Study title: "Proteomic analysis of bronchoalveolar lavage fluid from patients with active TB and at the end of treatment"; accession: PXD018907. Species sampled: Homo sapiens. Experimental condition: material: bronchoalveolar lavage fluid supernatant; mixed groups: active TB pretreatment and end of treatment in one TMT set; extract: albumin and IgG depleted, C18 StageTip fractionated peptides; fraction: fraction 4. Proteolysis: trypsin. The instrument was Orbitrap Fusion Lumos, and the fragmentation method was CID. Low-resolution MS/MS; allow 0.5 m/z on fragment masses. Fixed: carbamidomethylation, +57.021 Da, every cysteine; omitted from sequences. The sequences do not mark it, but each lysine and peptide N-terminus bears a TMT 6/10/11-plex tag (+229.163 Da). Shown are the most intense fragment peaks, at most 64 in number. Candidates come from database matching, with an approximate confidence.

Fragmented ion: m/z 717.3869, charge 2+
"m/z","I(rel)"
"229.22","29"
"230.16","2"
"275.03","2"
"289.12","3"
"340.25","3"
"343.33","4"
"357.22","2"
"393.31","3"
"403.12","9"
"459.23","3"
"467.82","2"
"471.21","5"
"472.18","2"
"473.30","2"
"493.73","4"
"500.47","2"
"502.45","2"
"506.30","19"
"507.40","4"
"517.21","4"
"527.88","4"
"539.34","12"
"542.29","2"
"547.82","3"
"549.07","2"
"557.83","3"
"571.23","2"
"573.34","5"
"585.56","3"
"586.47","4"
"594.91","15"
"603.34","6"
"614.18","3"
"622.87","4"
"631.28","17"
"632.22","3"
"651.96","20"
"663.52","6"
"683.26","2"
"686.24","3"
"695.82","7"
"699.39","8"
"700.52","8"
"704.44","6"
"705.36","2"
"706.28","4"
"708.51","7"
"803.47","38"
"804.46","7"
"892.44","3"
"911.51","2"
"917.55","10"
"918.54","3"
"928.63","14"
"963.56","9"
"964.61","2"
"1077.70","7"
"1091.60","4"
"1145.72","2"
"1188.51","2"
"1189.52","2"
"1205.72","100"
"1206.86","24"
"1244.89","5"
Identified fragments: 1205.72 is b8, 803.47 is b5, 229.22 is y2, 1206.86 is b8 isotope, 506.30 is b2, 631.28 is y5, 928.63 is y8, 917.55 is b6, 1077.70 is b7, 708.51 is prec-H2O++, 804.46 is b5 isotope, 704.44 is b4, 603.34 is b3, 343.33 is b1, 1091.60 is y9, 517.21 is y4, 507.40 is b2 isotope, 340.25 is y3-NH3, 632.22 is y5 isotope, 918.54 is b6 isotope, 357.22 is y3, 705.36 is b4 isotope
Proposed sequence: IYPTVNCQPL
Confidence in the match: 99%
Modifications: only the fixed ones
Formula: C62[13C]4H105N14[15N]O18S
Monoisotopic mass: 1432.7587 Da
Precursor error: +0.4 ppm
Share of listed intensity explained: 63%
From protein: Kininogen-1 (KNG1, P01042)
Location: 364-373
Specificity: one end was not made by the enzyme
Order not fixed by the main ion series: P9-L10